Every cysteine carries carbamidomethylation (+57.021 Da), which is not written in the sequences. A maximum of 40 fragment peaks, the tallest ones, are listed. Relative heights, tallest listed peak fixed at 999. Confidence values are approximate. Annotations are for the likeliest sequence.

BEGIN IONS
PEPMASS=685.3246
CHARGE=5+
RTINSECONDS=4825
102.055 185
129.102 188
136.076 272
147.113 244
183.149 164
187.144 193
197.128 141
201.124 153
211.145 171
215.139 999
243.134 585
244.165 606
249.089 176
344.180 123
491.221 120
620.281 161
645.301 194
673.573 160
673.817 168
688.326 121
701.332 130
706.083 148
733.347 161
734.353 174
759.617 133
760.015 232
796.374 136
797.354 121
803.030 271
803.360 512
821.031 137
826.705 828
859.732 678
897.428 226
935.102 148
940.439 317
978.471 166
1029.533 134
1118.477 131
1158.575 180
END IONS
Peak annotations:
215.139  a2
826.705  y22^3
859.732  y23^3
244.165  y2
243.134  b2
803.360  y21^3+i
940.439  y25^3
803.030  y21^3
147.113  y1
760.015  y20^3
897.428  y24^3
129.102  y1-18
102.055  imm(E)
249.089  M(ox)T internal
733.347  b6
344.180  TLE internal
491.221  b4
Candidate: LEM(ox)TLEIVAESEHEERPAGQGRDEPNMNPK, 85% / LEMTLEIVAESEHEERPAGQGRDEPNM(ox)NPK, 5%
Calculated monoisotopic mass: 3421.5878 Da
Intensity explained: 64%
Bond coverage: 10 of 29
Protein: Dysferlin (DYSF, O75923)
Position in protein: 1985-2014
Taxon: Homo sapiens
Precursor neutral mass: 3421.587 Da
Residues whose order the peaks leave open: L1-E2, M3-T4, S11-N28

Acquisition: In terms of species, the sample is from Homo sapiens. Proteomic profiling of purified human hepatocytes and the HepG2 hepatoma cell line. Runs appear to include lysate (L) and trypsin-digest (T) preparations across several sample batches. Recorded for this sample: method: Q Exactive, LC-MS/MS. The protease used was trypsin. Peptides were fragmented with HCD.